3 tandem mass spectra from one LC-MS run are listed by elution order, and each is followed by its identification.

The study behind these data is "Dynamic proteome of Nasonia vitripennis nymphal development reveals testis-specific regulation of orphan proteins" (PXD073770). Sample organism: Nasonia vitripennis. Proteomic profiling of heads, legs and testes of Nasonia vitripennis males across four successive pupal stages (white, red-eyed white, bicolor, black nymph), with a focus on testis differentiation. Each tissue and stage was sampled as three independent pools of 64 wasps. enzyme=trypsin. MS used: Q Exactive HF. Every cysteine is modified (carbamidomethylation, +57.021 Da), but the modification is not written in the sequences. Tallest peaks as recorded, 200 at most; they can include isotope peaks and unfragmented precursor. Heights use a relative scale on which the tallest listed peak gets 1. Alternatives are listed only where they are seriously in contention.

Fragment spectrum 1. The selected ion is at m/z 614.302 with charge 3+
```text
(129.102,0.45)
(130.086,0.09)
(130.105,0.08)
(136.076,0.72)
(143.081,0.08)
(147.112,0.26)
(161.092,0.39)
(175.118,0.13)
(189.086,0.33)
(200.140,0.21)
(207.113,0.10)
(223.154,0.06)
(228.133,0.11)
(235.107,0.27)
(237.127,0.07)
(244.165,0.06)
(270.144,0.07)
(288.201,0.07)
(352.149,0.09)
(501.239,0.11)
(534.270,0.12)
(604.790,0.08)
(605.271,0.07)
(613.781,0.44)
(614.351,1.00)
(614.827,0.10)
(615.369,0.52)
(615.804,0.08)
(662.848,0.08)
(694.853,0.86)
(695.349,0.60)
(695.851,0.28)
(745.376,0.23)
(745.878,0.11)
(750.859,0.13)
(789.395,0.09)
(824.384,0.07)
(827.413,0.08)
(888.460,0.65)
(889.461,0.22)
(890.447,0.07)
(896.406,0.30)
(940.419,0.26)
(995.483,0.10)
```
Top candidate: TSYTPM(+15.99)QKPASVGAGAMK (probable)
Protein: Coatomer subunit delta (A0A7M7G9J5); Residues: 214-231
Peak labels:
- 129.102: y1-H2O
- 130.086: y1-NH3
- 130.105: y1-H2O M+1
- 136.076: immonium Y
- 147.112: y1
- 161.092: a2
- 189.086: b2
- 228.133: internal VGA
- 352.149: b3
- 534.270: y6
- 694.853: y14++
- 695.349: y14++ M+1
- 695.851: y14++ M+2
- 745.376: y15++
- 745.878: y15++ M+1
- 888.460: y10
- 889.461: y10 M+1

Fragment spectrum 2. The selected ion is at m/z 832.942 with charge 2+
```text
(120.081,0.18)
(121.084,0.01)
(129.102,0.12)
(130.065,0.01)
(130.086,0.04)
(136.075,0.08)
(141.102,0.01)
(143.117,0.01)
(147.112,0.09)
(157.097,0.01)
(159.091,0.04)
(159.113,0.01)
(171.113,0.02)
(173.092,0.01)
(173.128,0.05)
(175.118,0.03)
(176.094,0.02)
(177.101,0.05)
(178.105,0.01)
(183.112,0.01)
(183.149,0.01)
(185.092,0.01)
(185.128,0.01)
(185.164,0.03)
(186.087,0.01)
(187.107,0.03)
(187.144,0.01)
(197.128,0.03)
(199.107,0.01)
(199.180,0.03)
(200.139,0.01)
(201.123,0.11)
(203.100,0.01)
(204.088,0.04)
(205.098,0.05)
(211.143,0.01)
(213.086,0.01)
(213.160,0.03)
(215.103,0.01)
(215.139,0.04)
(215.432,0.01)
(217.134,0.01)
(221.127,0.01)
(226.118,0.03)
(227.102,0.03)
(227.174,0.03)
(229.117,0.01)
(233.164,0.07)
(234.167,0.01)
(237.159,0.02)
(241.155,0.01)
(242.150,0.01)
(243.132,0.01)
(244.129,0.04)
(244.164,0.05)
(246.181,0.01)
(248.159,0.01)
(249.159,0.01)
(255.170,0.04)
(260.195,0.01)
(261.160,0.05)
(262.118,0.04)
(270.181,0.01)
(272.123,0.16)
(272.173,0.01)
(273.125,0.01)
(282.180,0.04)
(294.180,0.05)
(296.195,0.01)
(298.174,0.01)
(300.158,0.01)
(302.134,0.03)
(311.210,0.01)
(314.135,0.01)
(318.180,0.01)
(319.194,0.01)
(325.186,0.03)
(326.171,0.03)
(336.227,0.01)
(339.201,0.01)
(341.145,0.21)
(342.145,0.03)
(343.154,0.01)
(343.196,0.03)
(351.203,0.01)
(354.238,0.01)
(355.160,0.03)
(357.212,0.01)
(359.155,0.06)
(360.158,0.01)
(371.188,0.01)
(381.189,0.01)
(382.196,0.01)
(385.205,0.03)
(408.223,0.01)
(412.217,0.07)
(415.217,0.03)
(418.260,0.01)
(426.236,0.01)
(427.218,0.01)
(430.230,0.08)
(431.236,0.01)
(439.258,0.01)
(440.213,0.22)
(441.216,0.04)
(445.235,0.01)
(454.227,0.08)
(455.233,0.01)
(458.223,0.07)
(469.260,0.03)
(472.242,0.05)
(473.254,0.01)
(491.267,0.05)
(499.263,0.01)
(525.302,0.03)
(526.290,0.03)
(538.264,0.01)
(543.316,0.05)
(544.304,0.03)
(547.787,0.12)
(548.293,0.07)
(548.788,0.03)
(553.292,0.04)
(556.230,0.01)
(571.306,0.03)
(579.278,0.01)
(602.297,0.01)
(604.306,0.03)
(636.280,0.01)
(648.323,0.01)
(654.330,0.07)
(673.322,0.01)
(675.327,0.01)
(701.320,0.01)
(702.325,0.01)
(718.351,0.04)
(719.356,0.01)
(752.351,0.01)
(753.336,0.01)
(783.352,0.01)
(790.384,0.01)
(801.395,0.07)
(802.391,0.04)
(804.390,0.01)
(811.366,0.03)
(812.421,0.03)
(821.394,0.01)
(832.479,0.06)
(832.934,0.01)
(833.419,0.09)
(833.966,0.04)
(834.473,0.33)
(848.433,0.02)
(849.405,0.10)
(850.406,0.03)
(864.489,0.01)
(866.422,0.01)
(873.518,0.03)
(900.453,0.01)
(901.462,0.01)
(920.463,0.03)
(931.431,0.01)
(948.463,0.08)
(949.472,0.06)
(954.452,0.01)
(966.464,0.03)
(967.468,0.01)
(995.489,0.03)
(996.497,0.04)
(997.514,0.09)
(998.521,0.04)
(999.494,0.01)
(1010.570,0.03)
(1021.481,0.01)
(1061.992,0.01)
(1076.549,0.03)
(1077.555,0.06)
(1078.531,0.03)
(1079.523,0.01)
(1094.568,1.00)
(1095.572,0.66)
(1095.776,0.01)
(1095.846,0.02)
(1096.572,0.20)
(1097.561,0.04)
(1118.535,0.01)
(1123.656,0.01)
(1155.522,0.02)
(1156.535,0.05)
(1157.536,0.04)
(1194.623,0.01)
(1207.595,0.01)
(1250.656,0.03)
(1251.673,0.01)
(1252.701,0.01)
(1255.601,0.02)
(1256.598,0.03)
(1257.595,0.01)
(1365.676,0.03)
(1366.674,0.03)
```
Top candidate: ISVDGVPPVFYNMVK (secure)
Protein: Peptidase A1 domain-containing protein (100114169, A0A7M7G1X4); Residues: 181-195
Peak labels:
- 120.081: immonium F
- 121.084: immonium F M+1
- 129.102: y1-H2O
- 130.086: y1-NH3
- 136.075: immonium Y
- 147.112: y1
- 157.097: internal GV
- 159.113: internal SV-CO
- 173.128: a2
- 183.112: b2-H2O
- 187.107: internal SV
- 197.128: internal VP
- 201.123: b2
- 215.103: internal VD
- 246.181: y2
- 272.123: internal VDG
- 273.125: internal VDG M+1
- 282.180: b3-H2O
- 294.180: internal VPP
- 302.134: internal SVD
- 351.203: internal GVPP
- 359.155: internal SVDG
- 360.158: internal SVDG M+1
- 371.188: internal VDGV
- 415.217: b4
- 454.227: b5-H2O
- 455.233: b5-H2O M+1
- 472.242: b5
- 473.254: y4-H2O
- 491.267: y4
- 499.263: y8++
- 543.316: a6
- 547.787: y9++
- 548.293: y9++ M+1
- 553.292: b6-H2O
- 571.306: b6
- 654.330: y5
- 718.351: internal PPVFYN
- 719.356: internal PPVFYN M+1
- 801.395: y6
- 832.934: p++
- 864.489: b9
- 997.514: y8
- 998.521: y8 M+1
- 1094.568: y9
- 1095.572: y9 M+1
- 1096.572: y9 M+2
- 1250.656: y11
- 1365.676: y12
- 1366.674: y12 M+1

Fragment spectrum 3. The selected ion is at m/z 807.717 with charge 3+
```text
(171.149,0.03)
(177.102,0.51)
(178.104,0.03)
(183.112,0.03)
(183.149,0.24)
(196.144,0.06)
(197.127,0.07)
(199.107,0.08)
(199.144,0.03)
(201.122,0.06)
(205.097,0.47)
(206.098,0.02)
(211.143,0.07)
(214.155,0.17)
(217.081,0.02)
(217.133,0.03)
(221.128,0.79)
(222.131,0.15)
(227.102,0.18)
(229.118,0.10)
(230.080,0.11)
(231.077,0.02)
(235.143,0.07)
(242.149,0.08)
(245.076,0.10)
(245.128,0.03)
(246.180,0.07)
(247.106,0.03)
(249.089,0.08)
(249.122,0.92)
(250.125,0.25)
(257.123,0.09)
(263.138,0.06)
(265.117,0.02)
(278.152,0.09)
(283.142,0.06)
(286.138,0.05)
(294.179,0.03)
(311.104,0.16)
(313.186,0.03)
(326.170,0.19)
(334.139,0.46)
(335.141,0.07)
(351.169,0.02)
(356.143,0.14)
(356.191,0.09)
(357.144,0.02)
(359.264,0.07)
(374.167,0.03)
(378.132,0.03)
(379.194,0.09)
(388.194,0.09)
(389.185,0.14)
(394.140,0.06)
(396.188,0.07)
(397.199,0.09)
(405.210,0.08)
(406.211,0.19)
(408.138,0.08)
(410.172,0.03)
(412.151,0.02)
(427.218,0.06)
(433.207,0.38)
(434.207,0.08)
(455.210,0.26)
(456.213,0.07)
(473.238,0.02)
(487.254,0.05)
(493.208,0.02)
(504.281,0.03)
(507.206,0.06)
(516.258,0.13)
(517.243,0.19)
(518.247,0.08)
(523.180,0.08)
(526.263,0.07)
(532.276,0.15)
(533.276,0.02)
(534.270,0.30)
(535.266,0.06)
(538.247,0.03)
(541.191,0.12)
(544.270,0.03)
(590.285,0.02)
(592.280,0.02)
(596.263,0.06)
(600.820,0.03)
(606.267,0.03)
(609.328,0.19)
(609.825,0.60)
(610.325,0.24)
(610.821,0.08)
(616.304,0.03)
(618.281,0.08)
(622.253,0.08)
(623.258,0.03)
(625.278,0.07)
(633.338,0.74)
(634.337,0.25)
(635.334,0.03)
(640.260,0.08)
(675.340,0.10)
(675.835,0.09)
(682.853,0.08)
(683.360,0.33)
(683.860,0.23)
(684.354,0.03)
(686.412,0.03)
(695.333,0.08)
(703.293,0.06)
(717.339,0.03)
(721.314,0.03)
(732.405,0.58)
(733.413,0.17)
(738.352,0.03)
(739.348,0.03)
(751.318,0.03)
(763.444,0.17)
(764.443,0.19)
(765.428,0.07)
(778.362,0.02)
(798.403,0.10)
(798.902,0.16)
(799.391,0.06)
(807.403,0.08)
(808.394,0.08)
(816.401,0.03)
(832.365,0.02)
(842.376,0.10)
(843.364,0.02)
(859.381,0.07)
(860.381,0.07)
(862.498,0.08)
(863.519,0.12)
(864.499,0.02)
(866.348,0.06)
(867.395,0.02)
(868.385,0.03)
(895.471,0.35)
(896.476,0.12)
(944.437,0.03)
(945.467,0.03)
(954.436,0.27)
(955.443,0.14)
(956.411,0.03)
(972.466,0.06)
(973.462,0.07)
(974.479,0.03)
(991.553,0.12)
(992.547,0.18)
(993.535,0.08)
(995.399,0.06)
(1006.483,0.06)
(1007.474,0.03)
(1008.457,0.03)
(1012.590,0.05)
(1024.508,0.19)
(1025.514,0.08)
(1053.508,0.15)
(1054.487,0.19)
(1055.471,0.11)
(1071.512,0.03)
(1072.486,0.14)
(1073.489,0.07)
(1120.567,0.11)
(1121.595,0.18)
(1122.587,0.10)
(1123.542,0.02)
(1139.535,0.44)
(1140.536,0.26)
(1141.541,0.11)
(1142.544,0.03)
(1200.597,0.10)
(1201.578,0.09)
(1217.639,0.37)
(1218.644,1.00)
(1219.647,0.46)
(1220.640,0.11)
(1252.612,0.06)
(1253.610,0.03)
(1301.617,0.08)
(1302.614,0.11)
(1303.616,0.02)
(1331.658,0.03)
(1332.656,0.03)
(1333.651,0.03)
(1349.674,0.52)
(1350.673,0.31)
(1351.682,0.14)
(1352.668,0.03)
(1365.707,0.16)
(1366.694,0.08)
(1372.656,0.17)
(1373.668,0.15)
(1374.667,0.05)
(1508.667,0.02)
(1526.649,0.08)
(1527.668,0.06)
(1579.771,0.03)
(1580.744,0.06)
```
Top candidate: GFEVVYM(+15.99)TEPIDEYVVQQMK (secure)
Protein: Heat shock protein 83 (A0A7M7GKI1); Residues: 507-526
Peak labels:
- 177.102: a2
- 178.104: a2 M+1
- 205.097: b2
- 206.098: b2 M+1
- 278.152: y2
- 326.170: internal PID
- 334.139: b3
- 335.141: b3 M+1
- 356.191: internal VQQ
- 378.132: internal M(+15.99)TE
- 389.185: y3-NH3
- 394.140: internal YM(+15.99)T-H2O
- 405.210: a4
- 406.211: y3
- 408.138: internal DEY
- 410.172: internal VYM(+15.99)
- 412.151: internal YM(+15.99)T
- 433.207: b4
- 434.207: b4 M+1
- 455.210: internal EPID
- 456.213: internal EPID M+1
- 504.281: a5
- 507.206: internal DEYV
- 516.258: y4-H2O
- 517.243: y4-NH3
- 518.247: y4-NH3 M+1
- 532.276: b5
- 533.276: b5 M+1
- 534.270: y4
- 541.191: internal YM(+15.99)TE
- 616.304: y5-NH3
- 633.338: y5
- 634.337: y5 M+1
- 675.340: y11++
- 695.333: b6
- 717.339: internal PIDEYV
- 732.405: y6
- 733.413: y6 M+1
- 842.376: b7
- 895.471: y7
- 896.476: y7 M+1
- 1007.474: y8-NH3
- 1024.508: y8
- 1025.514: y8 M+1
- 1139.535: y9
- 1140.536: y9 M+1
- 1141.541: y9 M+2
- 1142.544: y9 M+3
- 1252.612: y10
- 1253.610: y10 M+1
- 1331.658: y11-H2O
- 1332.656: y11-H2O M+1
- 1333.651: y11-H2O M+2
- 1349.674: y11
- 1350.673: y11 M+1
- 1351.682: y11 M+2
- 1508.667: b13-H2O
- 1579.771: y13